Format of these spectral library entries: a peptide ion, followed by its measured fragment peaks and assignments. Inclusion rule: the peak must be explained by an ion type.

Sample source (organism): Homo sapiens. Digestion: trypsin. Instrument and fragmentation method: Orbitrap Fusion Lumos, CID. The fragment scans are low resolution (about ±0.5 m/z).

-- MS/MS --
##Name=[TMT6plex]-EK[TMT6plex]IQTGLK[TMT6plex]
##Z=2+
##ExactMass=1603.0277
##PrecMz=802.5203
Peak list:
331.35 ... 19 = a1
376.17 ... 34 = y1
546.34 ... 72 = y3
647.45 ... 58 = y4
716.60 ... 45 = b2
775.55 ... 61 = y5
793.60 ... 100 = p-H2O²⁺
829.55 ... 35 = b3
888.55 ... 42 = y6
957.66 ... 67 = b4
1058.79 ... 46 = b5
1115.55 ... 26 = b6
1228.67 ... 55 = b7
1245.86 ... 19 = y7
P(correct): 0.99

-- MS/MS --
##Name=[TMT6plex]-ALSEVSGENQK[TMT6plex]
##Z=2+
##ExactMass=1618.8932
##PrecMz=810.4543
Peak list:
301.20 ... 22 = b1
376.33 ... 42 = y1
386.25 ... 9 = a2
414.33 ... 20 = b2
473.26 ... 12 = a3
501.36 ... 100 = b3
504.33 ... 13 = y2
601.41 ... 26 = y3-NH3
618.43 ... 32 = y3
701.36 ... 10 = a5
729.49 ... 46 = b5
787.47 ... 20 = y5-NH3
798.43 ... 12 = b6-H2O
801.65 ... 89 = p-H2O²⁺
804.40 ... 21 = y5
873.47 ... 16 = b7
891.43 ... 64 = y6
990.57 ... 44 = y7
1002.53 ... 23 = b8
1003.64 ... 9 = b8 M+1
1101.63 ... 9 = y8-H2O
1119.56 ... 20 = y8
1206.63 ... 43 = y9
1244.59 ... 17 = b10
1319.67 ... 31 = y10
P(correct): 0.99